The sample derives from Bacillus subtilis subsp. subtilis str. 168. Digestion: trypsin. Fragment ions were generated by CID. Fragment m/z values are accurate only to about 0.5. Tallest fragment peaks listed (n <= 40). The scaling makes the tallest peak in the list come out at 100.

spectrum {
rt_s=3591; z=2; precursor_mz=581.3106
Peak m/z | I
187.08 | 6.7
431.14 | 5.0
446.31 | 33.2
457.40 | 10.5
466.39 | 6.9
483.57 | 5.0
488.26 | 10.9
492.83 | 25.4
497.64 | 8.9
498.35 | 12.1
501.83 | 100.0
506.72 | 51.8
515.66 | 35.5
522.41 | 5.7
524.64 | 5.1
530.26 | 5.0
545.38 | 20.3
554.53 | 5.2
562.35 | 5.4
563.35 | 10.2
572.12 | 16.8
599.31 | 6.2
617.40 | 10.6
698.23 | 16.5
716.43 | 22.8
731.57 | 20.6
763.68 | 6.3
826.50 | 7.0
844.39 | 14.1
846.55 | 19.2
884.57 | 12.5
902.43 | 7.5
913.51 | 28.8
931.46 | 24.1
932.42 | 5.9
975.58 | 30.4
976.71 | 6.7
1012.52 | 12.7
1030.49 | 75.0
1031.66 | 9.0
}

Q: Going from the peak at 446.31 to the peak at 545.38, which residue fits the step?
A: The interval measures 99.07 and matches valine (V), residue mass 99.07.

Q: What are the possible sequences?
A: SVEDWVKSVL
Match probability: 99%

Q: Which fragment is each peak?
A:
- 446.31: y4
- 545.38: y5
- 731.57: y6
- 846.55: y7
- 975.58: y8
- 488.26: y8^2
- 187.08: b2
- 431.14: b4
- 617.40: b5
- 716.43: b6
- 844.39: b7
- 931.46: b8
- 466.39: b8^2
- 1030.49: b9
- 515.66: b9^2
- 599.31: b5-H2O
- 698.23: b6-H2O
- 826.50: b7-H2O
- 913.51: b8-H2O
- 1012.52: b9-H2O
- 572.12: precursor-H2O^2
- 932.42: b8 M+1
- 976.71: y8 M+1
- 1031.66: b9 M+1